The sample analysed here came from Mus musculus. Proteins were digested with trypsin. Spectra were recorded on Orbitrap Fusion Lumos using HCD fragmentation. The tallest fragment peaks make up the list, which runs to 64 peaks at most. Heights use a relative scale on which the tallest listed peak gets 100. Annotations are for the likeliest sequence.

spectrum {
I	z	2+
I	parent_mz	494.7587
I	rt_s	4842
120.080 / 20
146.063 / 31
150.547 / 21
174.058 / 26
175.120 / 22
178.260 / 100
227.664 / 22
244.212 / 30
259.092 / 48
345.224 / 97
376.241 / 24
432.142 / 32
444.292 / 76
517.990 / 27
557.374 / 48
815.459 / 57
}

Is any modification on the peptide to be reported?
Yep: acetylation on the N-terminus.

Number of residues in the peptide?
It has 8 residues.

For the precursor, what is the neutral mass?
It comes to 987.503 Da, via (m/z − 1.00728) × 2.

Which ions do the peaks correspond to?
a1 146.06 | b1 174.06 | y1 175.12 | internal EE 259.09 | y3 345.22 | b3 432.14 | y4 444.29 | y5 557.37 | y7 815.46

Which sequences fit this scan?
* [+42.0106]-MEELVGLR	99%

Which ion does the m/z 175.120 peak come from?
m/z: 175.120 | Ion: y1 | Description: the last residue (R), charge 1+